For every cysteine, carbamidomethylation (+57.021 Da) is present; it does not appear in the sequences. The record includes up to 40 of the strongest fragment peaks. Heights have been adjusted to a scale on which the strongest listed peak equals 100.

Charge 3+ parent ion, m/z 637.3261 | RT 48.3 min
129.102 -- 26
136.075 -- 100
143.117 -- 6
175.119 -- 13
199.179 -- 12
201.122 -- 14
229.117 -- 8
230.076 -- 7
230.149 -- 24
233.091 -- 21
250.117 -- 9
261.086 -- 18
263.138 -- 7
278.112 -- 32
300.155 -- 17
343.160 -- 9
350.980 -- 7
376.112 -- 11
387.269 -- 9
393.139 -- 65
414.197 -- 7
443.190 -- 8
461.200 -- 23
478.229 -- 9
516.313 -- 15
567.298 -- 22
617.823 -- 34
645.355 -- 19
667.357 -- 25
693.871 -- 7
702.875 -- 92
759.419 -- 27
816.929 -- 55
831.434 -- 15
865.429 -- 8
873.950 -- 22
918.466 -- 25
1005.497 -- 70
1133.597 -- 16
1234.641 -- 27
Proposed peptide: YNDIAVTKSSWEELVR (secure)
Chemical formula: C85H132N22O28
Monoisotopic mass: 1908.9581 Da
Mass error: -0.9 ppm
Cleavages seen: 14 of 15
Protein: Ubiquitin carboxyl-terminal hydrolase 25 (USP25, Q9UHP3)
Taxon: Homo sapiens
Order taken from the database: L14-V15
Fragment annotation:
129.102 -- 26 (n/a)
136.075 -- 100 (imm Y)
143.117 -- 6 (n/a)
175.119 -- 13 (y1)
199.179 -- 12 (n/a)
201.122 -- 14 (internal VT)
229.117 -- 8 (internal DI)
230.076 -- 7 (internal ND)
230.149 -- 24 (internal TK)
233.091 -- 21 (n/a)
250.117 -- 9 (a2)
261.086 -- 18 (b2-NH3)
263.138 -- 7 (n/a)
278.112 -- 32 (b2)
300.155 -- 17 (internal DIA)
343.160 -- 9 (internal NDI)
350.980 -- 7 (n/a)
376.112 -- 11 (b3-NH3)
387.269 -- 9 (y3)
393.139 -- 65 (b3)
414.197 -- 7 (internal NDIA)
443.190 -- 8 (n/a)
461.200 -- 23 (n/a)
478.229 -- 9 (n/a)
516.313 -- 15 (y4)
567.298 -- 22 (y9²⁺)
617.823 -- 34 (y10²⁺)
645.355 -- 19 (y5)
667.357 -- 25 (y11²⁺)
693.871 -- 7 (y12-H2O²⁺)
702.875 -- 92 (y12²⁺)
759.419 -- 27 (y13²⁺)
816.929 -- 55 (y14²⁺)
831.434 -- 15 (y6)
865.429 -- 8 (y15-NH3²⁺)
873.950 -- 22 (y15²⁺)
918.466 -- 25 (y7)
1005.497 -- 70 (y8)
1133.597 -- 16 (y9)
1234.641 -- 27 (y10)

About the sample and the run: Organism of origin: Homo sapiens. Proteolysis was carried out with trypsin. These are HCD spectra.